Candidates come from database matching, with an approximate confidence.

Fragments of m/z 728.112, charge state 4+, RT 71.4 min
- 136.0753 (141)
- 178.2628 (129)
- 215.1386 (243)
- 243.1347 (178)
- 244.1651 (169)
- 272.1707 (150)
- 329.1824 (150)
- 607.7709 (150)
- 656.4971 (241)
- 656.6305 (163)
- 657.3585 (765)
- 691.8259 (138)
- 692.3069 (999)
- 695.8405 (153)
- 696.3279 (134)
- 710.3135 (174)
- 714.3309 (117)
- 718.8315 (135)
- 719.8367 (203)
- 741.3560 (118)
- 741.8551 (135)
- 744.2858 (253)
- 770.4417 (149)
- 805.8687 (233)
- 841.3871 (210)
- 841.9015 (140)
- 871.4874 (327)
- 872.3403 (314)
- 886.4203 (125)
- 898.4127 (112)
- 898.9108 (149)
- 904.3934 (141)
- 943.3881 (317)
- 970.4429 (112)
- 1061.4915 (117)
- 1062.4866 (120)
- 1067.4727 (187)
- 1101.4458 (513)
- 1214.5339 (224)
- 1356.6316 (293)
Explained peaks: 329.1824 = y6 2+ | 657.3585 = y6 | 691.8259 = b13 2+ | 741.3560 = b14 2+ | 741.8551 = b14 2+ isotope | 770.4417 = y7 | 805.8687 = b15 2+ | 841.3871 = b16 2+ | 871.4874 = y8 | 886.4203 = b8 | 898.4127 = b17 2+ | 898.9108 = b17 2+ isotope | 970.4429 = b19 2+ | 1061.4915 = b21-H2O 2+
Best hit: NANKEESINHSSAVEANSGVTLPLDANK (0.90)
Modified residues: none
Share of listed intensity explained: 32%
Cleavages seen: 10 of 27
Observed mass: 2908.419 Da
Residues the ladder does not order: N1-I8, N9-A13, S18-G19, P23-K28

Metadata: Yeast (Saccharomyces cerevisiae) strains expressing HA-tagged Tom40 or a Tom40-18 variant were compared with a pdr5-deletion strain carrying the empty p426-ADH vector, four replicates each. The design likely probes proteins associated with the mitochondrial outer membrane translocase Tom40. The sample: organism: Saccharomyces cerevisiae. The proteins had been digested by trypsin. Spectra were acquired by HCD fragmentation.